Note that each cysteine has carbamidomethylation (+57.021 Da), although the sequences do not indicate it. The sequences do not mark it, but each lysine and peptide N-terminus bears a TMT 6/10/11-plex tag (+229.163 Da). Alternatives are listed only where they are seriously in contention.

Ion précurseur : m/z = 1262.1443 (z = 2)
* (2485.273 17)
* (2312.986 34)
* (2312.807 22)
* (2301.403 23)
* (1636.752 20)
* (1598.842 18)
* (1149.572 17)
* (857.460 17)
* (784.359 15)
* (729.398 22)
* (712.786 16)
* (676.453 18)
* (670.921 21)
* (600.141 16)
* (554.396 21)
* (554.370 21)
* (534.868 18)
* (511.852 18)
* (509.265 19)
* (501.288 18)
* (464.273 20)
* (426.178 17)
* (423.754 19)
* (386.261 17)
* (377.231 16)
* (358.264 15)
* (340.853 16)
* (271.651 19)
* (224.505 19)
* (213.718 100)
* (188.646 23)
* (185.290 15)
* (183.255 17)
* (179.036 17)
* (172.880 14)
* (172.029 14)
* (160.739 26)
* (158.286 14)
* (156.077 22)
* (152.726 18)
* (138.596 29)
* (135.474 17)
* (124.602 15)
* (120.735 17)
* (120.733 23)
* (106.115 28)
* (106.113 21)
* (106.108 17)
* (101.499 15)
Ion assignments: 156.077 (y1), 386.261 (b2), 501.288 (b3), 729.398 (b5), 857.460 (b6), 358.264 (a2)
Top hit: GVDLDQLLDMPNNQLVELMH (75%); or something unlisted (25%)
Measured neutral mass: 2522.274 Da

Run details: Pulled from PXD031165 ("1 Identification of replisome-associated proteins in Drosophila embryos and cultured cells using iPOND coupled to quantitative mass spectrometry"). Derived from Drosophila melanogaster. Sample conditions: material: whole embryos; time: 3-5 h after egg laying (post-MZT); extract: iPOND streptavidin pull-down of EdU-labelled nascent chromatin; multiplexed conditions: EdU pulse and thymidine chase replicates. Proteolytic enzyme: trypsin. Note that fragmentation was by HCD.